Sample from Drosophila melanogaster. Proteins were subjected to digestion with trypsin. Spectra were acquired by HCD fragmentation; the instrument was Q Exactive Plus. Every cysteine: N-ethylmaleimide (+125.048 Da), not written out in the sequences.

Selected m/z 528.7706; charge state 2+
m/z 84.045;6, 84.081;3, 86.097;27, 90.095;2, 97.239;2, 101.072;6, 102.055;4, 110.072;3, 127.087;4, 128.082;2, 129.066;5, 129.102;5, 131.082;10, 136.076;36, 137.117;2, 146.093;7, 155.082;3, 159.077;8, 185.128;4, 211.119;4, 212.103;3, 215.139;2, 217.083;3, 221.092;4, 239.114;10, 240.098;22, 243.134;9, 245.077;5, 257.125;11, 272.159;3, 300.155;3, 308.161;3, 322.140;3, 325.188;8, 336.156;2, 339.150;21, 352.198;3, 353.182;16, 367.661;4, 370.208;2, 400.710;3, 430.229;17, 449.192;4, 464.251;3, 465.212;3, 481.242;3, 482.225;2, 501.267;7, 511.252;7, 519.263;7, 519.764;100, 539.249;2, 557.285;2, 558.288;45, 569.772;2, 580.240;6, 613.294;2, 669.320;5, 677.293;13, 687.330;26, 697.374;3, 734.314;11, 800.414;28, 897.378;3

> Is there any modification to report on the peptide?
Yes, it bears a heavy SILAC label on R10.

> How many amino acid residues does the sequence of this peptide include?
A total of 10 residues.

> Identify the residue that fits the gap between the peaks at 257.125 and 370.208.
A gap of 113.083 fits leucine or isoleucine (L/I), residue mass 113.084.

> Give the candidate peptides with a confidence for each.
QQLEGAGTSR[Label:13C(6)15N(4)]
Posterior probability: 0.99
Close rivals: none

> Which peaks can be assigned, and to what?
84.05 (imm(E-H2O)); 86.10 (imm(L/I)); 101.07 (a(1)); 102.06 (imm(E)); 129.07 (GA internal); 131.08 (GT-CO internal); 159.08 (GT internal); 185.13 (y(1)); 215.14 (LE-CO internal); 239.11 (b(2)-H2O); 240.10 (b(2)-NH3); 243.13 (LE internal); 257.13 (b(2)); 272.16 (y(2)); 300.16 (LEG internal); 352.20 (b(3)-H2O); 353.18 (b(3)-NH3); 370.21 (b(3)); 400.71 (y(8)²⁺); 430.23 (y(4)); 481.24 (b(4)-H2O); 482.23 (b(4)-NH3); 501.27 (y(5)); 519.76 (parent-H2O²⁺); 539.25 (b(5)-NH3); 558.29 (y(6)); 669.32 (y(7)-H2O); 687.33 (y(7)); 800.41 (y(8))

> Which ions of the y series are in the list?
y1, y2, y4, y5, y6, y7 and y8.